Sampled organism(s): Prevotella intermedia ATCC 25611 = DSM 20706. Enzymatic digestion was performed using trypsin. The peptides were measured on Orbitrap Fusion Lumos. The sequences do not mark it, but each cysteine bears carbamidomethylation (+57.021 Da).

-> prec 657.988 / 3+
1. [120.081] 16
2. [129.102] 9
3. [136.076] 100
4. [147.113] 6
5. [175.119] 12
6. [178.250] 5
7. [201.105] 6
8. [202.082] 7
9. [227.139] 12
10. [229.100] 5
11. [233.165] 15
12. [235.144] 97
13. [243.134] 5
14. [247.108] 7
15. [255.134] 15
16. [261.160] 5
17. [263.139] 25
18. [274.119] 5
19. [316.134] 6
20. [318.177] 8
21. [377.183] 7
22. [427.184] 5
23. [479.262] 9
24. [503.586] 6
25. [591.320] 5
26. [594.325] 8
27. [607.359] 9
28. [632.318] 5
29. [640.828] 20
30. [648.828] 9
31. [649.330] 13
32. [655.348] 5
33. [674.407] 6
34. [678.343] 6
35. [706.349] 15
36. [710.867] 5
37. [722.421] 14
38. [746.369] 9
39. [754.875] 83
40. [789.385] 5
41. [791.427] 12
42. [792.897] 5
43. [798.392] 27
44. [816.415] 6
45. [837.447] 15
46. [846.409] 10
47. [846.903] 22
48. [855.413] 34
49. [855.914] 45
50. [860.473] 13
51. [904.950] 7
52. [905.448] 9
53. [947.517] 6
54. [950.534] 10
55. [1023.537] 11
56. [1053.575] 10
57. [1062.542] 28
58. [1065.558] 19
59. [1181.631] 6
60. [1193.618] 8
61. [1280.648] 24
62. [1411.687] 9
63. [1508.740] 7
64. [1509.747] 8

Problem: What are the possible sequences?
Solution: YVNSPMSQDIDKYIE[Methyl]R, very likely

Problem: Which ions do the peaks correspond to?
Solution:
- imm Y, 136.08
- y1, 175.12
- internal PM-CO, 201.11
- internal NS, 202.08
- internal PM, 229.10
- a2, 235.14
- b2, 263.14
- internal SPM, 316.13
- y2, 318.18
- b3, 377.18
- y4, 594.33
- y10-NH3++, 632.32
- y10++, 640.83
- y11++, 706.35
- y5, 722.42
- y12-NH3++, 746.37
- y12++, 754.88
- y13-H2O++, 789.39
- y13++, 798.39
- y6, 837.45
- y14-H2O++, 846.41
- y14-NH3++, 846.90
- y14++, 855.41
- y14++ M+1, 855.91
- y15++, 904.95
- y15++ M+1, 905.45
- y7, 950.53
- y8, 1065.56
- y9, 1193.62
- y10, 1280.65
- y11, 1411.69
- y12, 1508.74
- y12 M+1, 1509.75

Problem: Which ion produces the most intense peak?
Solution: That's imm Y at m/z 136.076, in other words the immonium ion of tyrosine.

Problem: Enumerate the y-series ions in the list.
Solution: y1, y2, y4, y5, y6, y7, y8, y9, y10, y11, y12, y13, y14 and y15.

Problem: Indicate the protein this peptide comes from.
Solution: Ancillary SecYEG translocon subunit/Cell division coordinator CpoB TPR domain-containing protein (CTI18_12565, A0A2A6EKK3), residues 206 to 221 (not unique: other genes encoding it, 8).

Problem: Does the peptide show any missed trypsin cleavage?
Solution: The sequence shows 1: after K12.